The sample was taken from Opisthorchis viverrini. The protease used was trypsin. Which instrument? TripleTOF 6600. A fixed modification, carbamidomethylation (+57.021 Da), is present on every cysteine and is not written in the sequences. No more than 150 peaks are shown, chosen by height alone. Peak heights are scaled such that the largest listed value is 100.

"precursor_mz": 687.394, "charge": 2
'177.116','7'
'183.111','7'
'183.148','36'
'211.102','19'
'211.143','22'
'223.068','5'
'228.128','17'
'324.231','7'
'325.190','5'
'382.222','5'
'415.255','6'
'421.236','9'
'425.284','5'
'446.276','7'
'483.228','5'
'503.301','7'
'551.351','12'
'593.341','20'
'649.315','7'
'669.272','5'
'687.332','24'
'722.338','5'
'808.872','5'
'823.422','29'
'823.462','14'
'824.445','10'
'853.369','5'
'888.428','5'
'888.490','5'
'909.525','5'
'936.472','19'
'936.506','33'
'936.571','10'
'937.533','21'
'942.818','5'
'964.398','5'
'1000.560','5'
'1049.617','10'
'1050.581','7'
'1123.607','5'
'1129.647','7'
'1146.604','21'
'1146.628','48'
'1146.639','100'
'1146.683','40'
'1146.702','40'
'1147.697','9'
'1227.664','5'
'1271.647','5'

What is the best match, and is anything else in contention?
- LNPILTEFWIK: secure, 99%

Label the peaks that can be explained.
b2-NH3 = 211.102, b3 = 325.190, b4-NH3 = 421.236, y3 = 446.276, b5 = 551.351, y4 = 593.341, y6 = 823.422, y7 = 936.506, y8 = 1049.617, y9-NH3 = 1129.647, y9 = 1146.639, b10 = 1227.664

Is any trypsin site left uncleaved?
The peptide contains none.